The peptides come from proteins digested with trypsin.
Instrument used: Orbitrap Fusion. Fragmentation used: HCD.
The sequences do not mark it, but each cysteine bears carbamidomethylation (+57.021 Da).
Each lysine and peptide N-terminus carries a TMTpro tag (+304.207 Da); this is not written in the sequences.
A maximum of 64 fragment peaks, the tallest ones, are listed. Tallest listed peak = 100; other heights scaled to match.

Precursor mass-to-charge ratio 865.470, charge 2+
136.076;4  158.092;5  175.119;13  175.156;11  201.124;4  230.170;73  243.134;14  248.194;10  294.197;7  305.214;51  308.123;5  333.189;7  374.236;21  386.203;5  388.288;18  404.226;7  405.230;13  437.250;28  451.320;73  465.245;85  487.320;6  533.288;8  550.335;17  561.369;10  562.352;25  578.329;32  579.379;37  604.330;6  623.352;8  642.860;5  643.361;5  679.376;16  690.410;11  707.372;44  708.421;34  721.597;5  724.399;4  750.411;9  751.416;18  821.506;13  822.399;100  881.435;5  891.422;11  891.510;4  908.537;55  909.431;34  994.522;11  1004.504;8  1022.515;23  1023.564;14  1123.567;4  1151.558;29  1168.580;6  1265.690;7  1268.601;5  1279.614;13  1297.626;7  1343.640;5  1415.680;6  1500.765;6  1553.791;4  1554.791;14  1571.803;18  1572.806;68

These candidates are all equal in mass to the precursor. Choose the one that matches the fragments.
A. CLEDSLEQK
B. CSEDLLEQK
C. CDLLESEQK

A, sequence CLEDSLEQK. Counting the matched b and y ions gives 15 for A, 10 for B and 8 for C.

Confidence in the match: 0.99
Explained peaks:
201.12: int(SL)
243.13: int(LE)
305.21: cleaved tag
437.25: a1+
451.32: y1+
465.25: b1+
550.34: a2+
561.37: y2-H2O+
562.35: y2-NH3+
578.33: b2+
579.38: y2+
679.38: a3+
690.41: y3-H2O+
707.37: b3+
708.42: y3+
821.51: y4+
822.40: b4+
881.44: a5+
891.42: b5-H2O+
891.51: y5-NH3+
908.54: y5+
909.43: b5+
994.52: a6+
1004.50: b6-H2O+
1022.52: b6+
1023.56: y6+
1123.57: a7+
1151.56: b7+
1265.69: y8+
1279.61: b8+